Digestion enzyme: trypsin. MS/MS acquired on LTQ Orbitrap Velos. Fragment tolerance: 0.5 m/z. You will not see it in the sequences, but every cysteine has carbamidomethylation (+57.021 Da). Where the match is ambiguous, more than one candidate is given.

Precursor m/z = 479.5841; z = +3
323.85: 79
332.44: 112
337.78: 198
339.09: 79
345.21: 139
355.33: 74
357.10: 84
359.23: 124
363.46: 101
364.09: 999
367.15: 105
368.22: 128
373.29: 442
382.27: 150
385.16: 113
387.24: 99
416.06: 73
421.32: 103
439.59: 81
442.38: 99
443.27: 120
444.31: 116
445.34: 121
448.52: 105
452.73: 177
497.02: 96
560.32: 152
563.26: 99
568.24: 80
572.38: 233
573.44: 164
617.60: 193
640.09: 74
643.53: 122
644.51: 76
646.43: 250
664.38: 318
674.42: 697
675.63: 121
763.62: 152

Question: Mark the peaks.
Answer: 445.34 -> y4, 560.32 -> y5 +D, 674.42 -> y6 +N, 337.78 -> y6++, 387.24 -> y7++ +V, 563.26 -> b5, 664.38 -> b6 +T, 382.27 -> b7++ +V, 497.02 -> b9++ +ND, 323.85 -> b6-H2O++, 373.29 -> b7-H2O++, 617.60 -> b11++ or y11-H2O++

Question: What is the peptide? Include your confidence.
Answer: KGTEFTVNDLQGK, 0.99

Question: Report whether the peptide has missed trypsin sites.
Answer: It contains 1, located after K1.

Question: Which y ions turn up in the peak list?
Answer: y4, y5, y6 and y7.